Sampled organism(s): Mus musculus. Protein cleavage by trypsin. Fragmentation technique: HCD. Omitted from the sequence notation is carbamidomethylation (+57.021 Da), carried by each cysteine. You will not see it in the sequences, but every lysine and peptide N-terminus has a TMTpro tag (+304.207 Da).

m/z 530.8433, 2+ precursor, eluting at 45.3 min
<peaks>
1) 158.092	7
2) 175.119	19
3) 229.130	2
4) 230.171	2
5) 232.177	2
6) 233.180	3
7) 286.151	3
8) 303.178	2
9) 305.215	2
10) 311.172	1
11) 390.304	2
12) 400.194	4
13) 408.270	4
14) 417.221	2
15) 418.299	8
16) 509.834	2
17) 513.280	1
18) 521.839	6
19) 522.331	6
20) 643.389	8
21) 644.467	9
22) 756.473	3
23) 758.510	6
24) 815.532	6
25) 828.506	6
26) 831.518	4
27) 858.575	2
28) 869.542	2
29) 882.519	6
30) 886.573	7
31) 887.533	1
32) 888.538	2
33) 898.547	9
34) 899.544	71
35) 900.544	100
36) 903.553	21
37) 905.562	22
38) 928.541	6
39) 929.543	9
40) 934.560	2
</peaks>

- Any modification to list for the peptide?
  No, none to report.

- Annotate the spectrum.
    175.119 y1
  303.178 y3
  417.221 y4
  643.389 y6
  418.299 b1
  644.467 b3
  758.510 b4
  815.532 b5
  886.573 b6
  158.092 y1-NH3
  229.130 y2-NH3
  286.151 y3-NH3
  400.194 y4-NH3
  513.280 y5-NH3
  869.542 b6-NH3
  390.304 a1
  858.575 a6
  521.839 precursor-H2O²⁺
  522.331 precursor-NH3²⁺
  305.215 cleaved tag

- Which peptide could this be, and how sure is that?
  LLLNGAR
Confidence: 98%

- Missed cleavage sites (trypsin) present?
  Zero.

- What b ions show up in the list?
  b1, b3, b4, b5 and b6.